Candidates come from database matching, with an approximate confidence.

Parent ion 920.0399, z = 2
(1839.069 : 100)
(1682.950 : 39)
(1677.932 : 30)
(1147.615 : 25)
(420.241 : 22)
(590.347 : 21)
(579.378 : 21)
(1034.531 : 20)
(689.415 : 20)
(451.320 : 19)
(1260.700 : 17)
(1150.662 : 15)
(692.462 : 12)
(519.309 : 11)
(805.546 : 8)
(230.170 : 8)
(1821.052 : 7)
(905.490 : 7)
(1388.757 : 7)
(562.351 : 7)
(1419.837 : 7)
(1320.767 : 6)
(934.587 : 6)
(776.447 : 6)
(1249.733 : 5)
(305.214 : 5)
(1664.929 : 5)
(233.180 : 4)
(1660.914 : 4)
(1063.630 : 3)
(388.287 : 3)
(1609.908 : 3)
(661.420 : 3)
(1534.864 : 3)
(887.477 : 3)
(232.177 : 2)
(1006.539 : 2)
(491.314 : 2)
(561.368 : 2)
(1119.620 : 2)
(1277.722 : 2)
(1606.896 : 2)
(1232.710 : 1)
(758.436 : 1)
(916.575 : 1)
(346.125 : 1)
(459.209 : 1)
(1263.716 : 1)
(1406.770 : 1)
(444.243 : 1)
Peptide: [TMTpro]-DVAVSEELIQK[TMTpro]
Assignment confidence: very strong, 99%
Mods: a TMTpro tag on the N-terminus and a TMTpro tag on K11 | Error: +0.3 ppm | Backbone bonds with an ion: 10 of 10 | Protein: Reticulon (RTN4, A0A9F3VZH3) | Protein positions: 857-867
Fragment assignments:
* 451.320 = y1
* 579.378 = y2
* 692.462 = y3
* 805.546 = y4
* 934.587 = y5
* 1063.630 = y6
* 1150.662 = y7
* 1249.733 = y8
* 1320.767 = y9
* 1419.837 = y10
* 420.241 = b1
* 519.309 = b2
* 590.347 = b3
* 689.415 = b4
* 776.447 = b5
* 905.490 = b6
* 1034.531 = b7
* 1147.615 = b8
* 1260.700 = b9
* 1388.757 = b10
* 561.368 = y2-H2O
* 916.575 = y5-H2O
* 1232.710 = y8-NH3
* 758.436 = b5-H2O
* 887.477 = b6-H2O
* 491.314 = a2
* 562.351 = a3
* 661.420 = a4
* 1006.539 = a7
* 1119.620 = a8
* 1839.069 = p
* 346.125 = internal SEE
* 459.209 = internal SEEL
* 305.214 = intact tag

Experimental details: Sample organism: Python bivittatus. Digestion: trypsin. The spectra were recorded on Q Exactive HF-X. Fragment peaks have been charge-reduced to 1+ wherever their charge could be determined.